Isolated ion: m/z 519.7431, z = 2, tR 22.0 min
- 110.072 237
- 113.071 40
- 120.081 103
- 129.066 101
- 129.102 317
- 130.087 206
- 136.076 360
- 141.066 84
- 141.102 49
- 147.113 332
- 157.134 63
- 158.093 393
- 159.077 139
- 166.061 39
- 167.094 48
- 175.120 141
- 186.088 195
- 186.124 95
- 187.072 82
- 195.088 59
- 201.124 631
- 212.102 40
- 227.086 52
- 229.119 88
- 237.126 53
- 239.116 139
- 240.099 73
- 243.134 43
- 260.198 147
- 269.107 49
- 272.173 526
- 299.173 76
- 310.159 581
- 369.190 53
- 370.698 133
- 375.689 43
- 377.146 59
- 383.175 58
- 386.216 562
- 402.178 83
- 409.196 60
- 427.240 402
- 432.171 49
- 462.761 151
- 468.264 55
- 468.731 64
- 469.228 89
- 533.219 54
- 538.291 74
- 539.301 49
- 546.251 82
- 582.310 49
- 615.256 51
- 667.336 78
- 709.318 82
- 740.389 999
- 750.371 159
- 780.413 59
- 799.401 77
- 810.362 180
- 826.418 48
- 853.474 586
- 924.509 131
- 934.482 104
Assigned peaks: y1 +K 147.113 | y3 +MM 409.196 | y4 +H 546.251 | y5 +Y 709.318 | y6 +T 810.362 | b2 +DL 229.119 | y1-H2O 129.102 | y1-NH3 130.087 | a2 201.124 | internal-TYH 402.178 | internal-YHM 432.171 | internal-TYHM 533.219 | imm H 110.072 | imm Y 136.076
Likeliest peptide: DLTYHMMK
Estimated probability: 99%
Alternatives: none in contention
Modifications: none
Error: +4.1 ppm
Matched intensity: 27%
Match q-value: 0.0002

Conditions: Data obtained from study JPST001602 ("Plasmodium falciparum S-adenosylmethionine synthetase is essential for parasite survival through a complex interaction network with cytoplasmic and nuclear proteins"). The sample: organism: Plasmodium falciparum; strain: NF54; extract: streptavidin pull-down of biotinylated proteins; method: nanoLC-MS/MS Orbitrap Exploris 480 DDA positive mode. The peptides come from proteins digested with trypsin. The peptide ions were fragmented by HCD.